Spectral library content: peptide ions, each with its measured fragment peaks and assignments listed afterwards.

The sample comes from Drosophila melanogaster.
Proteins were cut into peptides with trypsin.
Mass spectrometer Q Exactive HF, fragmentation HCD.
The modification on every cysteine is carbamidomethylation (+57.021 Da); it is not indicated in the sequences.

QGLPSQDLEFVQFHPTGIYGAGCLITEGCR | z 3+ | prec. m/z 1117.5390
236.139 5
281.161 6 b3-H2O
282.144 44 b3-NH3
282.177 4
295.139 11 internal PSQ-H2O
299.171 72 b3
302.757 4
313.151 6 internal PSQ
392.168 21 y3
415.231 6
428.178 37 internal PSQD
541.261 6 internal PSQDL
622.260 19 y5
652.297 4
670.310 7
709.320 5 b7-NH3
735.348 7 y6
758.068 6
817.369 12
862.912 6 y16^2+
922.436 5 y17-H2O^2+
931.446 7 y17^2+
951.458 4 b9-NH3
1012.816 5
1018.153 6 y27^3+
1044.499 11
1060.489 5 y19-NH3^2+
1065.480 17 y9
1069.000 6 y19^2+
1111.522 11 p-H2O^3+
1136.520 5 y10
1160.115 5
1192.068 11 y21^2+
1192.574 28 y21^2+ M+1
1193.551 24 y11
1247.605 5 y22-H2O^2+
1256.589 17 y22^2+
1300.631 5
1313.130 6 y23^2+
1313.630 24
1325.642 4 b12-NH3
1328.630 26
1356.615 28 y12
1358.600 4
1370.641 13 y24^2+
1426.666 5
1435.176 6
1469.692 5 y13
1470.707 7 y13 M+1
1471.732 6 b13-H2O
1472.698 5 b13-NH3
1478.201 5 y26^2+
1478.694 11 y26^2+ M+1
1479.662 4
1517.703 5 y27-H2O^2+
1519.187 5
1526.715 69 y14
1627.762 5 y15
1660.865 6
1724.813 100 y16
1727.793 14
1861.859 18 y17
2008.922 6 y18
2137.971 4
Confidence: 99%

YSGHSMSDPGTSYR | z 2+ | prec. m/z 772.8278
110.072 14 Imm-H
136.076 3 Imm-Y
167.093 6 internal GH-CO
175.120 7 y1
195.088 7 internal GH
200.139 3
210.123 1
220.052 11
220.075 3
225.098 2 internal HS
228.113 3
228.135 2
254.124 1
256.108 1
264.108 3 internal SGH-H2O
282.120 5 internal SGH
369.148 1
417.189 12 a4
445.184 10 b4
504.221 1 a5
514.201 3 b5-H2O
532.217 6 b5
558.199 2
583.279 1 y5
610.265 3 y11-H2O^2+
615.217 2
619.267 6 y11^2+
630.260 3
638.776 3 y12-H2O^2+
645.250 3 b6-H2O
647.782 3 y12^2+
662.327 1 y6-H2O
663.292 1
680.338 100 y6
682.324 1
691.291 2 y13^2+
702.250 1
750.284 1 b7
756.383 2
763.823 7 p-H2O^2+
795.361 3 y7
847.306 6 b8-H2O
865.313 13 b8
882.399 7 y8
1013.438 10 y9
1082.457 1 y10-H2O
1090.494 1
1100.469 27 y10
1201.521 1
1317.604 1
Confidence: 99%

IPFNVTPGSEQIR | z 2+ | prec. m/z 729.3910
118.493 1
120.081 9 Imm-F
126.248 2
126.298 2
126.318 2
154.333 2
154.346 2
175.119 3 y1
183.150 11 a2
183.165 2
185.823 2
186.123 2
201.125 2 internal VT
211.143 15 b2
217.134 15 internal PF-CO
245.128 15 internal PF
262.118 7 internal FN
274.418 2
274.542 1
297.157 2
298.980 2
302.772 3
358.211 2 b3
359.169 26 internal PFN
359.273 2
365.633 2
393.708 3 y7^2+
425.176 3
425.230 2
430.243 13
441.215 2
458.241 16 internal PFNV
459.238 2
472.254 11 b4
526.301 2
541.278 9
542.273 2 y10-NH3^2+
543.329 6 a5
559.288 6 internal PFNVT
571.322 7 b5
655.339 2 b6-NH3
672.848 9 y12^2+
689.360 3 y6
720.875 2 p-NH3^2+
760.726 3
769.385 2 y7-NH3
786.411 100 y7
800.524 3
843.426 8
869.438 2 y8-H2O
887.457 60 y8
967.440 3
968.451 6
986.521 24 y9
1083.547 3 y10-NH3
1100.572 31 y10
1102.605 2
1247.642 25 y11
1258.604 2
1344.680 2 y12
Confidence: 99%